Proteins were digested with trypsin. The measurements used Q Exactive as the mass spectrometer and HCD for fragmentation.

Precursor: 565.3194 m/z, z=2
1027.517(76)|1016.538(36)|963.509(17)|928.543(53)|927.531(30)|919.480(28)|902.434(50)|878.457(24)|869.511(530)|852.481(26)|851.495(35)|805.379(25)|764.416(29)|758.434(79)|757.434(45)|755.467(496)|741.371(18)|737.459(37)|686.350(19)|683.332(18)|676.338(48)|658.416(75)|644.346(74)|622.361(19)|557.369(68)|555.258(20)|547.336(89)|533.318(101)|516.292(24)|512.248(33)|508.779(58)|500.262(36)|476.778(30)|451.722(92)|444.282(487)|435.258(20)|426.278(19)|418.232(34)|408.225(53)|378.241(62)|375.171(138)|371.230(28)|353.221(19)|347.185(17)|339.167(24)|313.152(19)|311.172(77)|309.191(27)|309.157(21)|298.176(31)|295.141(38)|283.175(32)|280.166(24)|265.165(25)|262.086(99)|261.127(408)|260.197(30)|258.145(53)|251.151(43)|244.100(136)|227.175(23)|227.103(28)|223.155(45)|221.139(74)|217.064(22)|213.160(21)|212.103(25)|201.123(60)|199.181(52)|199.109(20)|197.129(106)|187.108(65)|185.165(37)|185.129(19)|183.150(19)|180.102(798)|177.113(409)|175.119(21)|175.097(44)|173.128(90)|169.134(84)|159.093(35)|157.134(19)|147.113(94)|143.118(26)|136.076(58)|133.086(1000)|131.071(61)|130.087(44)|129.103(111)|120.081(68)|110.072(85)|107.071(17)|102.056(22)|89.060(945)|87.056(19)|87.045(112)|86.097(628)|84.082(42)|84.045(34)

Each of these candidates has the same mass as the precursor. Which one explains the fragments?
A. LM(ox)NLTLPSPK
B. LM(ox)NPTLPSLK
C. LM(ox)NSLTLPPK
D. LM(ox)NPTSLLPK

It is B, LM(ox)NPTLPSLK. Looking at matched b and y ions, we get 9 for A, 14 for B, 10 for C and 11 for D.

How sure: firm
Peak annotations:
ion	m/z
Imm-K-NH3	84.082
Imm-L/I	86.097
Imm-N	87.056
y1-H2O	129.103
y1-NH3	130.087
y1	147.113
b2-CH4SO	197.129
y2	260.197
b2	261.127
LPS-H2O internal	280.166
NPT-H2O internal	295.141
LPS internal	298.176
b3-CH4SO	311.172
NPT internal	313.152
b3	375.171
y7²⁺	378.241
b4-CH4SO	408.225
y8²⁺	435.258
y4	444.282
y9-CH4SO²⁺	476.778
y9-NH3²⁺	500.262
y9²⁺	508.779
precursor-CH4SO²⁺	533.318
b5-H2O	555.258
y5	557.369
b6-CH4SO	622.361
y6	658.416
b6	686.350
y7-H2O	737.459
y7	755.467
y8-H2O	851.495
y8-NH3	852.481
y8	869.511
y9	1016.538